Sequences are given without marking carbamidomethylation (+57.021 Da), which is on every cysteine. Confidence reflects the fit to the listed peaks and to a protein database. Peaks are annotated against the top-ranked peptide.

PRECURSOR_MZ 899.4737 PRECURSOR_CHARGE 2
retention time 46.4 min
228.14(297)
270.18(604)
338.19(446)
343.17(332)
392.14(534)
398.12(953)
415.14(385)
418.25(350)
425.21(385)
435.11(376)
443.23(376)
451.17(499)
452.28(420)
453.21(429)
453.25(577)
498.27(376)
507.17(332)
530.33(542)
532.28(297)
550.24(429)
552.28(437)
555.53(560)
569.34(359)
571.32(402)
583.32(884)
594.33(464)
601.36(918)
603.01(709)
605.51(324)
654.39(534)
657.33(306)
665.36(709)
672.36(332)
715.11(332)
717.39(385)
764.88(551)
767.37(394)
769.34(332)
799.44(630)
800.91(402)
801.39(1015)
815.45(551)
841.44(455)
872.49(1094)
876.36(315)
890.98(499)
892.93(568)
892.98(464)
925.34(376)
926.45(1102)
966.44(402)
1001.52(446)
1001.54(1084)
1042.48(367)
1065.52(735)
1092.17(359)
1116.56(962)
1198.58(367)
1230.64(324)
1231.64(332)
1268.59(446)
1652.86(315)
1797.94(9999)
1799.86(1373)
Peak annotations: y4 (530.33), y5 +A (601.36), y7 +VD (815.45), y8 +G (872.49), y9 +E (1001.52), y10 +D (1116.56), y15++ (764.88), b3 +VVA (270.18), b6 +GGN (498.27), b10 (926.45), b14 (1268.59), y17-NH3++ (841.44), b7-NH3 (552.28), b8-NH3 (665.36), b11-NH3 (966.44), b12-NH3 (1065.52), VAG internal (228.14)
Sequence: VVAGGNALDEGVDAILER
Confidence: fairly high
PTMs: none
Elemental formula: C76H128N22O28
Mass error: +3.3 ppm
Intensity explained: 25%
Bond coverage: 8 of 17
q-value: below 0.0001
Protein: Uroporphyrinogen decarboxylase (hemE, Q57AJ2)
Location: 289-306
Protein's organism: Brucella abortus
Order not fixed by the main ion series: V1-A3, G4-N6, A7-L8, V12-D13, I15-R18

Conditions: Organism(s): Brucella abortus. Recorded for this sample: material: cell lysate; extract: Strep-tag affinity pull-down of MpcA (MagStrep XT beads). Protease: trypsin. These spectra were measured on timsTOF Pro.